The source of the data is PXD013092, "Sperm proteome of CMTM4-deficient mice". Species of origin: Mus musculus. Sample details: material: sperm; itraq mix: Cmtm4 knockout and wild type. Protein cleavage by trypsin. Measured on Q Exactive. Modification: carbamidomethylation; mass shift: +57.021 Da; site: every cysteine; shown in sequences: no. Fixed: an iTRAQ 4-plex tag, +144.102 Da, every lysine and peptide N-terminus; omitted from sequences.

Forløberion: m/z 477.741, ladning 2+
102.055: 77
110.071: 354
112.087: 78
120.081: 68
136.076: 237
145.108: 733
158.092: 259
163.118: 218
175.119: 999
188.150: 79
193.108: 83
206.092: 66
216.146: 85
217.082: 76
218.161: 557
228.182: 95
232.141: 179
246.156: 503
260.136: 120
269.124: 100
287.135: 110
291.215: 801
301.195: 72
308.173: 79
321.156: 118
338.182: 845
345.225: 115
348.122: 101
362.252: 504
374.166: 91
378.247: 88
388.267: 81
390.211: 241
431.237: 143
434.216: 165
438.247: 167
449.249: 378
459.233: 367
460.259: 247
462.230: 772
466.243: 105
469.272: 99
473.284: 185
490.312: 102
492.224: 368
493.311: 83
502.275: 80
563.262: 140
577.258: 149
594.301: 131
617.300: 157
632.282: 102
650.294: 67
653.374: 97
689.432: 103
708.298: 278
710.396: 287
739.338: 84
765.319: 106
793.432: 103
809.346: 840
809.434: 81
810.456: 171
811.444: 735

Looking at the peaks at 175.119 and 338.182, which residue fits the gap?
Peak-to-peak difference 163.063; matches tyrosine (Y), residue mass 163.063.

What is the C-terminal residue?
It is arginine (R).

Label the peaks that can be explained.
y1 175.119 | y2 338.182 | intact tag 145.108 | y1-NH3 158.092 | imm Y 136.076 | b5 617.300 | b3 431.237 | y2-NH3 321.156 | int(TNA) 287.135 | int(TNA-H2O) 269.124 | b1 216.146 | y6 739.338 | b4 502.275 | a1 188.150 | imm R-NH3 112.087

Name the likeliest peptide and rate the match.
ATNADYR, 95%

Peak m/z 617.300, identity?
The peak at m/z 617.300 is the ion b5, which here means the first 5 residues (ATNAD), charge 1+.

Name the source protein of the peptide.
Endonuclease G, mitochondrial (Endog, O08600), residues 124 to 130.

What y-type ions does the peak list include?
y1, y2 and y6.

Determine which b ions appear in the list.
b1, b3, b4 and b5.